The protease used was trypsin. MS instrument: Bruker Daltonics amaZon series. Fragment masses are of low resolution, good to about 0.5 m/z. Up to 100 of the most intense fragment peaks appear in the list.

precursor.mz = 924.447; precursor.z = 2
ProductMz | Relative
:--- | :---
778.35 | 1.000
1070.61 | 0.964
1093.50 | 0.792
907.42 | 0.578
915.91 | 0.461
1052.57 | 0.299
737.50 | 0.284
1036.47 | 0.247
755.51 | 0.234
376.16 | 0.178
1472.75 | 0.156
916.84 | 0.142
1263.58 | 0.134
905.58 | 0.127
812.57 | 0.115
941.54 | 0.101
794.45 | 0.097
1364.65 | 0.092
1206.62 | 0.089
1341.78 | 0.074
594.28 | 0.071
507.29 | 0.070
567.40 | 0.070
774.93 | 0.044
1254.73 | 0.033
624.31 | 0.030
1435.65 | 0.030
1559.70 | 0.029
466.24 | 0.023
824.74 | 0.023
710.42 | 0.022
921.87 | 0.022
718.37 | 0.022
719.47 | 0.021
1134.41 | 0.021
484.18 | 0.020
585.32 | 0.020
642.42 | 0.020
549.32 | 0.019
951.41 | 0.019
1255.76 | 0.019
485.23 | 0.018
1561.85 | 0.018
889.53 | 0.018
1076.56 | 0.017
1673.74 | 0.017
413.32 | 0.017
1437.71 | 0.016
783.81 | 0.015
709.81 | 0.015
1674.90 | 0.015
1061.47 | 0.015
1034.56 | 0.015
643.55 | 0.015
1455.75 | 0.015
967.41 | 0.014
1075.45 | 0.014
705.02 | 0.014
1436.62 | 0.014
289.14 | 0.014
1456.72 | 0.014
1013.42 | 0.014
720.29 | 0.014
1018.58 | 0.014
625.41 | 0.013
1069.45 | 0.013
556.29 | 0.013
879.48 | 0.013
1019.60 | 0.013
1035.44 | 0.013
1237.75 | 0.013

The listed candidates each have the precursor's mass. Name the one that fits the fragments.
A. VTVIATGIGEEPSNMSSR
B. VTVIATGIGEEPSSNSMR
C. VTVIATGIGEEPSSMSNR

The answer is C. Matched fragment ions of the b and y series: 22 for A, 25 for B and 28 for C.

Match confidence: near certain, 99%
Fragment assignments: 376.16 (y3) | 507.29 (y4) | 594.28 (y5) | 778.35 (y7) | 907.42 (y8) | 1036.47 (y9) | 1093.50 (y10) | 1206.62 (y11) | 1263.58 (y12) | 1364.65 (y13) | 1435.65 (y14) | 718.37 (y14^2) | 774.93 (y15^2) | 824.74 (y16^2) | 755.51 (b8) | 812.57 (b9) | 941.54 (b10) | 1070.61 (b11) | 1254.73 (b13) | 1341.78 (b14) | 1472.75 (b15) | 1559.70 (b16) | 466.24 (b5-18) | 567.40 (b6-18) | 624.31 (b7-18) | 737.50 (b8-18) | 794.45 (b9-18) | 1052.57 (b11-18) | 915.91 (precursor-18^2) | 625.41 (b7-18 13C) | 1255.76 (b13 13C) | 1436.62 (y14 13C)